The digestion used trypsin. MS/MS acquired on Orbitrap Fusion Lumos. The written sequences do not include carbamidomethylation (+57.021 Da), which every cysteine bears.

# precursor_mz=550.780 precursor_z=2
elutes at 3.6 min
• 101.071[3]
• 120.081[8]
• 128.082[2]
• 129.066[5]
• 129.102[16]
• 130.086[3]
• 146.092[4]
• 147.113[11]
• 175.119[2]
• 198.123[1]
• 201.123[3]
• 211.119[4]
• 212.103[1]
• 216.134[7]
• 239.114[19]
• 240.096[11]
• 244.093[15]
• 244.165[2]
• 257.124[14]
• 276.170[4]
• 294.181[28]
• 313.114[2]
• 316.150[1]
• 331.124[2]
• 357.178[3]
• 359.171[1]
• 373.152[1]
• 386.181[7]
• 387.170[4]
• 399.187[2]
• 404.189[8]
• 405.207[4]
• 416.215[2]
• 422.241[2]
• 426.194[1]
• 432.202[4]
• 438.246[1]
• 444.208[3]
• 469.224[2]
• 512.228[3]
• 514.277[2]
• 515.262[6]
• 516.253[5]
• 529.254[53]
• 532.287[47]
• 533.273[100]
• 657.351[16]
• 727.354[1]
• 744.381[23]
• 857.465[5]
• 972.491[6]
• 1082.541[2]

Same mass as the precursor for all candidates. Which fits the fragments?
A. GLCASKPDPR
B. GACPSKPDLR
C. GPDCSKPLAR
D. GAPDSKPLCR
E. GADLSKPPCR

Option E, GADLSKPPCR.

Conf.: near certain, 99%
Explained peaks: 529.254 y4, 744.381 y6, 657.351 y5, 244.093 b3, 972.491 y8, 857.465 y7, 129.066 b2, 432.202 y3, 512.228 y4-NH3, 444.208 b5, 101.071 a2, 357.178 b4, 175.119 y1, 416.215 a5, 727.354 y6-NH3, 426.194 b5-H2O, 316.150 int(DLS)